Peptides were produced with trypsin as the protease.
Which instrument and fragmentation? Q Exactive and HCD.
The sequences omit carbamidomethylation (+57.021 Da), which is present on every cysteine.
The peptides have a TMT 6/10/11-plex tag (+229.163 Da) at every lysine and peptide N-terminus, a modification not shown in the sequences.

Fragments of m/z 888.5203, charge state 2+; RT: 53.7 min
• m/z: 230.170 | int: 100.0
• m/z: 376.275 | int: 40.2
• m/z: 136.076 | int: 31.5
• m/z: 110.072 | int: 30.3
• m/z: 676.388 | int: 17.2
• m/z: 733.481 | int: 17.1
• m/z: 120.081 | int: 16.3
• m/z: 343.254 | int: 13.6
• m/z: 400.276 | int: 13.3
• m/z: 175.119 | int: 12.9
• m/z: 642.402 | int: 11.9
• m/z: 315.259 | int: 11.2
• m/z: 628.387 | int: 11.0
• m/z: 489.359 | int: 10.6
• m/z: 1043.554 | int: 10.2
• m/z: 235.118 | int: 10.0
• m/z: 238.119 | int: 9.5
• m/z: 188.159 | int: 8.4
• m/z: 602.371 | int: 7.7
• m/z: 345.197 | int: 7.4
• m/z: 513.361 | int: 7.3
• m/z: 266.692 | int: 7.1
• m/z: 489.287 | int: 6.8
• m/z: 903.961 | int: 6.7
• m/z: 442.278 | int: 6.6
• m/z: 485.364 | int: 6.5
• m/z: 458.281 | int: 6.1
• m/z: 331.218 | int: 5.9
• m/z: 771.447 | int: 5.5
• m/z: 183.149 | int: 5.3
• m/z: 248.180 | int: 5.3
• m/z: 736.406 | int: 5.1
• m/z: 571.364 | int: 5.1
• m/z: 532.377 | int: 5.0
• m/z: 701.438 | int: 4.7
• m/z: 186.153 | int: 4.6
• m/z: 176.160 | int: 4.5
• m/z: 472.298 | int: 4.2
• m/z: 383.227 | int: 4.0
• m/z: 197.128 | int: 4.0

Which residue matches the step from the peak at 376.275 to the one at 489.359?
A difference of 113.084 is observed; it matches leucine or isoleucine (L/I), residue mass 113.084.

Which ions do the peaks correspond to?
[(376.275, "y1"), (489.359, "y2"), (733.481, "y4"), (343.254, "b1"), (400.276, "b2"), (513.361, "b3"), (642.402, "b4"), (771.447, "b5"), (1043.554, "b8"), (315.259, "a1"), (485.364, "a3"), (120.081, "immonium F"), (230.170, "whole tag")]

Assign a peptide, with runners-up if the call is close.
LGLEEGTNPFIK
Certainty: almost certain

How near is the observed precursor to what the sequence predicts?
Computed m/z 888.5190, giving +1.4 ppm error.